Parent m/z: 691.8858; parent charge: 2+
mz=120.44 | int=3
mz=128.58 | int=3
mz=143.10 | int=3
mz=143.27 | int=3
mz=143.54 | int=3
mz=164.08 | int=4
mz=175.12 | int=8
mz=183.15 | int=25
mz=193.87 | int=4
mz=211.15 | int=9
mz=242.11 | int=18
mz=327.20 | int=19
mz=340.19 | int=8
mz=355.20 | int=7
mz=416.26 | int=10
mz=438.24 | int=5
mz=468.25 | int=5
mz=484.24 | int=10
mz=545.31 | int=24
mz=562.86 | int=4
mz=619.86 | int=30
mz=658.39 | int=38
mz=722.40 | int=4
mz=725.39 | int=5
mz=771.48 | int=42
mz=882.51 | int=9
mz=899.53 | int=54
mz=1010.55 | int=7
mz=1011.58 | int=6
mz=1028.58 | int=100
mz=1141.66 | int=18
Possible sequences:
- SGPIEQLIEQLR [0.99]
Chemical formula: C60H103N17O20 | Error: +0.4 ppm | Bonds covered: 9 of 11 | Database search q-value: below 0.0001
Annotation: 175.12 is y1, 183.15 is internal-PI-CO, 211.15 is internal-PI, 242.11 is b3, 327.20 is a4, 340.19 is internal-PIE, 355.20 is b4, 416.26 is y3, 468.25 is internal-PIEQ, 484.24 is b5, 545.31 is y4, 619.86 is y10++, 658.39 is y5, 725.39 is b7, 771.48 is y6, 882.51 is y7-NH3, 899.53 is y7, 1028.58 is y8, 1141.66 is y9

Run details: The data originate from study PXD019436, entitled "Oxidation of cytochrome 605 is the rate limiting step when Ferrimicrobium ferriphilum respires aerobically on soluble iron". Organism: Ferrimicrobium acidiphilum DSM 19497. Sample details: strain: DSM 19497; material: cells. Enzyme used for proteolysis: trypsin. Fragment spectra were generated by HCD and measured on Orbitrap Fusion.